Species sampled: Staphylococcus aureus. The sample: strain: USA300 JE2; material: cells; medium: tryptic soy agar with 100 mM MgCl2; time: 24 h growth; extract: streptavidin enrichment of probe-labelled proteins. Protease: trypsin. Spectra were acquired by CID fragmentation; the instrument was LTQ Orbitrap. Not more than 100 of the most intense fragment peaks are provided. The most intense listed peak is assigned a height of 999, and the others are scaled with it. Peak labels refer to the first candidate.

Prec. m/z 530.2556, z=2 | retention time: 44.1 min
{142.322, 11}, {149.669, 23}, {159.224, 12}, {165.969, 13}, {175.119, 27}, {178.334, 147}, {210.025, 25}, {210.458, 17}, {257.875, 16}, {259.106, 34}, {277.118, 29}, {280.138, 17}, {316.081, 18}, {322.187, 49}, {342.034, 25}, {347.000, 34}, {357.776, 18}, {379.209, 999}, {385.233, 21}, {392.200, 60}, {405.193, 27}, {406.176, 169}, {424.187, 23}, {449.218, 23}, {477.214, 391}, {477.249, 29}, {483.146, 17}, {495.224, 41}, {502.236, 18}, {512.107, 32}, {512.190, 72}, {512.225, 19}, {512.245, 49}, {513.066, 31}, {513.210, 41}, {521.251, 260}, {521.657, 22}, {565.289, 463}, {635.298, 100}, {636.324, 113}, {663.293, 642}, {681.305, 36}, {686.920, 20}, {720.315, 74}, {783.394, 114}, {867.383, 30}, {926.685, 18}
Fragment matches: 175.119 [y1], 322.187 [y2], 379.209 [y3], 565.289 [y4], 636.324 [y5], 783.394 [y6], 392.200 [y6^2], 277.118 [b2], 424.187 [b3], 495.224 [b4], 681.305 [b5], 259.106 [b2-H2O], 406.176 [b3-H2O], 477.214 [b4-H2O], 663.293 [b5-H2O], 720.315 [b6-H2O], 867.383 [b7-H2O], 521.251 [parent-H2O^2], 405.193 [FAW internal]
Sequence: EFFAWGFR
Certainty: confident, 99%
Modified residues: none
Matched intensity: 80%
Backbone bonds with an ion: 6 of 7
Order not fixed by the main ion series: E1-F2